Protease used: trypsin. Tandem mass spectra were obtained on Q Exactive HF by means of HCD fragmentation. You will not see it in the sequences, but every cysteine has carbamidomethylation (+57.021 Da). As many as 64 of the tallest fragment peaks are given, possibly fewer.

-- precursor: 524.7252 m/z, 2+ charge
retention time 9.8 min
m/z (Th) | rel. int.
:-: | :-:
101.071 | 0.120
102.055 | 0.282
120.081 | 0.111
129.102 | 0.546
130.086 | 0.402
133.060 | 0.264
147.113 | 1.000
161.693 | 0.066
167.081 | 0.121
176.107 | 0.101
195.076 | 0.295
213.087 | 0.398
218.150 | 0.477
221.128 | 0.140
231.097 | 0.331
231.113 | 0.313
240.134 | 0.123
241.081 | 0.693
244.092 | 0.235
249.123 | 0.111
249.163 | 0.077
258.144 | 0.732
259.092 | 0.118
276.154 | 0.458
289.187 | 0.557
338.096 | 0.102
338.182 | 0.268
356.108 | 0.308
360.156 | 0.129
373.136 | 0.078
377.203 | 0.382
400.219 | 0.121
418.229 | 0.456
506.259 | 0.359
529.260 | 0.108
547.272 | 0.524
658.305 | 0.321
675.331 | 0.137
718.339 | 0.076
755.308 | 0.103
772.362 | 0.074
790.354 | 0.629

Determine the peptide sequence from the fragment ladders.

The neutral mass is 1047.436 Da for the 2+ precursor at m/z 524.7252.

From the C-terminus, the y series, with water plus one proton (19.018) as its origin:
y1 147.113: +128.095 = K
y2 218.150: +71.037 = A
y3 289.187: +71.037 = A
y4 418.229: +129.042 = E
y5 547.272: +129.043 = E
y6 675.331: +128.059 = Q
y7 790.354: +115.023 = D
Between the last y ion and the whole peptide (MH+): 258.09 = maybe E + E

Together the steps give [gap 258.09]DQEEAAK, with each open stretch written as its mass.

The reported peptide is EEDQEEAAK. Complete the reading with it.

258.09 Da is EE, whose residues add up to 258.085.
Whole peptide: calculated 1047.436 Da, measured 1047.436.

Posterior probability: 0.99
Fragment annotation: Imm-Q = 101.071, a1 = 102.055, y1-H2O = 129.102, y1-NH3 = 130.086, y1 = 147.113, y2 = 218.150, a2 = 231.097, b2-H2O = 241.081, internal DQ = 244.092, b2 = 259.092, y3 = 289.187, b3-H2O = 356.108, internal EDQ = 373.136, y4-H2O = 400.219, y4 = 418.229, y5-H2O = 529.260, y5 = 547.272, y6-NH3 = 658.305, y6 = 675.331, y7 = 790.354